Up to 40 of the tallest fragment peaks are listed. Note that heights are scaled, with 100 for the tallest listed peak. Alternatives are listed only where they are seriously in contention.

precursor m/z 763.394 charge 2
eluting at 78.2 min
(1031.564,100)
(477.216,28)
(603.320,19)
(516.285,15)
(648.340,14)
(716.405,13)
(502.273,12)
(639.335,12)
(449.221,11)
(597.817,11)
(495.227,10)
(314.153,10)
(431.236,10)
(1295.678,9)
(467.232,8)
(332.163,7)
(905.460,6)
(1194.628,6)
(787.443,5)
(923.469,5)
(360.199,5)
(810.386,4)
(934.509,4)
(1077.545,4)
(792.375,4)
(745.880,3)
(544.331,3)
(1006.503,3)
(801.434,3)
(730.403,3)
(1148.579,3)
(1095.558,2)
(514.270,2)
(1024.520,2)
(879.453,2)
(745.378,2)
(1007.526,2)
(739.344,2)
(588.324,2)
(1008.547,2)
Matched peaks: b3-H2O (314.153), b3 (332.163), y3 (360.199), y4 (431.236), a4 (467.232), b4-H2O (477.216), b4 (495.227), y5 (502.273), y10^2 (516.285), y11^2 (597.817), y6 (603.320), y12-H2O^2 (639.335), y12^2 (648.340), y7 (716.405), b6 (739.344), y8 (787.443), b7-H2O (792.375), b7 (810.386), b8-H2O (905.460), b8 (923.469), y9 (934.509), b9-H2O (1006.503), b9 (1024.520), y10 (1031.564), b10-H2O (1077.545), b10 (1095.558), b11-H2O (1148.579), y11 (1194.628), y12 (1295.678)
Best match: VMTYPFALTAANAR
Probability: 0.99
Formula: C69H108N18O19S
Intensity explained: 90%
Cleavages seen: 10 of 13
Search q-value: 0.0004
Order taken from the database: V1-M2, N12-R14

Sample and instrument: The study develops a proteomic stable isotope probing method that identifies and quantifies 15N incorporation into thousands of proteins from microbial community samples. It was validated with acid mine drainage biofilm standards of known 15N enrichment and then used to follow 15N flow from established into regrowing biofilms over time. These runs are repeat injections of one dynamic SIP sample at the first time point. The sample: organism: acid mine drainage microbial community; material: biofilm; time: time point 0; setting: laboratory bioreactor, 40 °C, aerobic. The enzyme used for digestion was trypsin. Mass spectrometer LTQ Orbitrap Velos, fragmentation CID.